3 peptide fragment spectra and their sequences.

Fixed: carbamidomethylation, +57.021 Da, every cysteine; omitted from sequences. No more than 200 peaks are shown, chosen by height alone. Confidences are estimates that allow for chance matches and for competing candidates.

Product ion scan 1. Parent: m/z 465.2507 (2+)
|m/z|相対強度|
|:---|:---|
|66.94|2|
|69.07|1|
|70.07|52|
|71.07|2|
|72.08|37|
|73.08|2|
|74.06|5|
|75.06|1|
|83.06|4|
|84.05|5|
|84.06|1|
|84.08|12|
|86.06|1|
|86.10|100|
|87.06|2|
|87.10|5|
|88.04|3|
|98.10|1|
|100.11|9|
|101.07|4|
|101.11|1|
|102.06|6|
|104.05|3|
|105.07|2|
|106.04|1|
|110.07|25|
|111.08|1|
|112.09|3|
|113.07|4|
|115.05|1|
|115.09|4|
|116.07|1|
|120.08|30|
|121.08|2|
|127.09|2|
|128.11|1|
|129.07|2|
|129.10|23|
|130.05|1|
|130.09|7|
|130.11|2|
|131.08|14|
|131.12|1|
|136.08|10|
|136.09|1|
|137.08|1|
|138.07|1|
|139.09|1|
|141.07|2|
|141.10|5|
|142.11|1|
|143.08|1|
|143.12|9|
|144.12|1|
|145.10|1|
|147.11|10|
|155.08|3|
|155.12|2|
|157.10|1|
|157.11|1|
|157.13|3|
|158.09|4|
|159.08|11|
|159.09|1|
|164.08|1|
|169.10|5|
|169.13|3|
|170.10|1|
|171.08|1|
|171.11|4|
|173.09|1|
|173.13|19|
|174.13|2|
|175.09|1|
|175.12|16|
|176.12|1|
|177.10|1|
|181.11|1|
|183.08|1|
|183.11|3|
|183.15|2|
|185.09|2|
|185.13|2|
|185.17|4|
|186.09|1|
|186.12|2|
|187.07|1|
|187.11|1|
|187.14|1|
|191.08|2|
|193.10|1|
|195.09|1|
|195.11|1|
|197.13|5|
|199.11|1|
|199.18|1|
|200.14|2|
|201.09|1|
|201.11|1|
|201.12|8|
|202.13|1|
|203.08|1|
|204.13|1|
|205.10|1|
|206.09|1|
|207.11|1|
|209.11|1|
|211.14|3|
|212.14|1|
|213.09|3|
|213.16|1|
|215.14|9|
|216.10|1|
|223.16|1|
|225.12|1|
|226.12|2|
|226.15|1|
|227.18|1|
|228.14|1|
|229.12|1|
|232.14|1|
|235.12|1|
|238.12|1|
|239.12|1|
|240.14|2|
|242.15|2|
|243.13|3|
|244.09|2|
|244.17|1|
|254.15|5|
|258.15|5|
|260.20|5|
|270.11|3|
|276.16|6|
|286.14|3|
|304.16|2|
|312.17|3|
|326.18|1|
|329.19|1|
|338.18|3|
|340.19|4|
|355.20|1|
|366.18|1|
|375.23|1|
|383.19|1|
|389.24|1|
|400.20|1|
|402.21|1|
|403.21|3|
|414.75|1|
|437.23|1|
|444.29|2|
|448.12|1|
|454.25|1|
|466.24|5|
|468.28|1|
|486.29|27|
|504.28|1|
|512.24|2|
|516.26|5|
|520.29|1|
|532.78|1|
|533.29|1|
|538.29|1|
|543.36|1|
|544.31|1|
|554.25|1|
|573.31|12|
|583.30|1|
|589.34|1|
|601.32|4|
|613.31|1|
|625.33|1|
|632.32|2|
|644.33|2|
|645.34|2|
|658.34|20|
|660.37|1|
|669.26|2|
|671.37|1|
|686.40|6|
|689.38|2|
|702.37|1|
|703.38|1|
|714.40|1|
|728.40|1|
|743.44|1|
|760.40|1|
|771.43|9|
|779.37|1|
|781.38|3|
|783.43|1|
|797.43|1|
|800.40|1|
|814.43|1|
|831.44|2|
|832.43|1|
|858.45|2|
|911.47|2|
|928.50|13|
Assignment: ASLGDPLEK
Certainty: very high
Lower-ranked matches: none found
Mods: none; Molecular formula: C40H68N10O15; Calculated monoisotopic mass: 928.4866 Da; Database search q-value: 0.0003; Protein's organism: Streptomyces rimosus
Annotation: [(147.11, "y1 +K"), (276.16, "y2 +E"), (389.24, "y3 +L"), (486.29, "y4 +P"), (601.32, "y5 +D"), (658.34, "y6 +G"), (771.43, "y7 +L"), (858.45, "y8 +S"), (159.08, "b2 +AS"), (129.10, "y1-H2O"), (130.09, "y1-NH3"), (258.15, "y2-H2O"), (468.28, "y4-H2O"), (141.07, "b2-H2O"), (254.15, "b3-H2O"), (131.08, "a2"), (244.17, "a3"), (270.11, "int(GDP)"), (286.14, "int(LGD)"), (340.19, "int(PLE)"), (383.19, "int(LGDP)"), (70.07, "Imm-P"), (84.05, "Imm-E-H2O"), (84.08, "Imm-K-NH3"), (86.10, "Imm-L/I"), (88.04, "Imm-D"), (101.11, "Imm-K"), (102.06, "Imm-E"), (71.07, "Imm-P M+1"), (87.10, "Imm-L/I M+1"), (130.11, "y1-H2O M+1")]

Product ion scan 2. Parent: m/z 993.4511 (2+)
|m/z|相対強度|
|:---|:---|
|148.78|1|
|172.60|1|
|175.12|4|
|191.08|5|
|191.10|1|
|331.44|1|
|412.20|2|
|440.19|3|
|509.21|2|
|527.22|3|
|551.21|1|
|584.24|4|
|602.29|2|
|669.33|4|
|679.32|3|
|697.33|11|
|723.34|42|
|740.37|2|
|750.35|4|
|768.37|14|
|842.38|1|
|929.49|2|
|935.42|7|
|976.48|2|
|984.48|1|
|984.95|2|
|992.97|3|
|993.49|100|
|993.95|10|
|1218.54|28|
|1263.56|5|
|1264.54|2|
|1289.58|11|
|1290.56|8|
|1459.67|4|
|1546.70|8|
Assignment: GTGSHSGIAPGEPDPSGSGYR
Certainty: high
Lower-ranked matches: none found
Mods: none; Molecular formula: C82H124N26O32; Calculated monoisotopic mass: 1984.8875 Da; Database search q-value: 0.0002; Protein's organism: Streptomyces rimosus
Annotation: [(175.12, "y1 +R"), (723.34, "y7"), (935.42, "y9 +PD"), (1218.54, "y12 +PGE"), (1289.58, "y13 +A"), (1459.67, "y15 +GI"), (1546.70, "y16 +S"), (842.38, "y17^2 +H"), (440.19, "b5"), (527.22, "b6 +S"), (584.24, "b7 +G"), (697.33, "b8 +I"), (768.37, "b9 +A"), (1263.56, "b14"), (509.21, "b6-H2O"), (679.32, "b8-H2O"), (750.35, "b9-H2O"), (412.20, "a5"), (669.33, "a8"), (740.37, "a9"), (984.95, "prec-NH3^2")]

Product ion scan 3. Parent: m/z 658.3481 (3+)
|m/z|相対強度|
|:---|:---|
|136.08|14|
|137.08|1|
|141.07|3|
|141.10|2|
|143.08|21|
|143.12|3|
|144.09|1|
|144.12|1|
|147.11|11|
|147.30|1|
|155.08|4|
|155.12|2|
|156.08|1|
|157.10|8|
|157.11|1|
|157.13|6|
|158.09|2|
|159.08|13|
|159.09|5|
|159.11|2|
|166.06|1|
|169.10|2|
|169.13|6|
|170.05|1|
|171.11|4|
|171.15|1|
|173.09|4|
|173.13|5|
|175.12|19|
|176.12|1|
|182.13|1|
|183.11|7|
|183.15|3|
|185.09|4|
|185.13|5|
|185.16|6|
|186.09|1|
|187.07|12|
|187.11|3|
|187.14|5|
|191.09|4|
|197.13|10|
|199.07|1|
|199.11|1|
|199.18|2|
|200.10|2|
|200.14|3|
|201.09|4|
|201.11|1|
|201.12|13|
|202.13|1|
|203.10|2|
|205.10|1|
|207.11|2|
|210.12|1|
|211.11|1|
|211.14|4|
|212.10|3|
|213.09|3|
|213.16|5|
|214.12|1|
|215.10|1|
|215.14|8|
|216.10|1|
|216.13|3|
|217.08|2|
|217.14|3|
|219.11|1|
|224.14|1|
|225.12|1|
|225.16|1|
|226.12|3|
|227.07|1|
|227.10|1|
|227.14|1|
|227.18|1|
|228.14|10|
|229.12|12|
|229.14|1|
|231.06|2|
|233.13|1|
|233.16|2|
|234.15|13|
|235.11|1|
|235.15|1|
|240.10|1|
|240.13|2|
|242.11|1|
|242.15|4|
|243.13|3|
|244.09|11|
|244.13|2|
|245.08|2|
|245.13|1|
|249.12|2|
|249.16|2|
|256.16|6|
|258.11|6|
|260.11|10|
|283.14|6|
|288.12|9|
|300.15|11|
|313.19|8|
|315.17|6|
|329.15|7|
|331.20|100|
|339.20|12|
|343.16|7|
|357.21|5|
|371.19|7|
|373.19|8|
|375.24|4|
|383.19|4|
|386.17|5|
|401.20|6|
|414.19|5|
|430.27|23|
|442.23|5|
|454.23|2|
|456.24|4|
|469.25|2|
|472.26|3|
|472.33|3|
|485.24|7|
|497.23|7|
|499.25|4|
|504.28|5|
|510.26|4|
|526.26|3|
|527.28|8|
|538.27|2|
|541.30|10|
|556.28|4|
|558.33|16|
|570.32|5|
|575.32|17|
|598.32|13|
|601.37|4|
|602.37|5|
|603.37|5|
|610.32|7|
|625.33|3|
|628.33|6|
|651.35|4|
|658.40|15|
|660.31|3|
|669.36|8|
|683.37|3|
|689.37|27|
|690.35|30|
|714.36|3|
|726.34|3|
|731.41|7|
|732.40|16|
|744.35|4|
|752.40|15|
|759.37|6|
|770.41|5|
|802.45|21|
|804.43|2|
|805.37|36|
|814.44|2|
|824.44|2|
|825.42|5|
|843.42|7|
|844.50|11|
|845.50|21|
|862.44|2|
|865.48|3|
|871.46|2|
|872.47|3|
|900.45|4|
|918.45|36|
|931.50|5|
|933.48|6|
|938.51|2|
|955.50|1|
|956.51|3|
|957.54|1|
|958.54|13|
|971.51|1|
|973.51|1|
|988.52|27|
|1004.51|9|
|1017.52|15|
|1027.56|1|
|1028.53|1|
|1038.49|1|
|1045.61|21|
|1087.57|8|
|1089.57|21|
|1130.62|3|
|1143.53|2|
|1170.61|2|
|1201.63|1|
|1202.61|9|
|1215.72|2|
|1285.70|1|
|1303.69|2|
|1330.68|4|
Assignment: AAVSGTGVAELVLDDAETVR
Certainty: high
Lower-ranked matches: none found
Mods: none; Molecular formula: C83H141N23O32; Calculated monoisotopic mass: 1972.0113 Da; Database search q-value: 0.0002; Protein's organism: Streptomyces rimosus
Annotation: [(175.12, "y1 +R"), (375.24, "y3 +TV"), (504.28, "y4 +E"), (575.32, "y5 +A"), (805.37, "y7 +DD"), (918.45, "y8 +L"), (1017.52, "y9 +V"), (1330.68, "y12 +AEL"), (143.08, "b2 +AA"), (242.15, "b3 +V"), (843.42, "b10"), (956.51, "b11 +L"), (157.11, "y1-H2O"), (158.09, "y1-NH3"), (244.13, "y4-NH3^2"), (900.45, "y8-H2O"), (224.14, "b3-H2O"), (526.26, "b7-H2O"), (625.33, "b8-H2O"), (144.09, "b2 M+1"), (176.12, "y1 M+1")]
Likely interfering peptide: AAIDAGVATLTGEIMQVPSK [z=3] - y1 147.11, y2 234.15, b3 256.16, y3 331.20, b4 371.19, y4 430.27, b5 442.23, b6 499.25, y5 558.33, b7 598.32, b8 669.36, y6 689.37, b9 770.41, y7 802.45, y8 931.50, y9 988.52, y10 1089.57, b13 1170.61, y12 1303.69

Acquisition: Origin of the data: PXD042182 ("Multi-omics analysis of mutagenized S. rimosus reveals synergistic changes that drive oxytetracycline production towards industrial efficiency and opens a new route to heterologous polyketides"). Sample species: Streptomyces rimosus subsp. rimosus. The protease here was trypsin. Measured on Q Exactive HF. Fragment m/z values are singly charged equivalents where a charge could be assigned, and as recorded otherwise.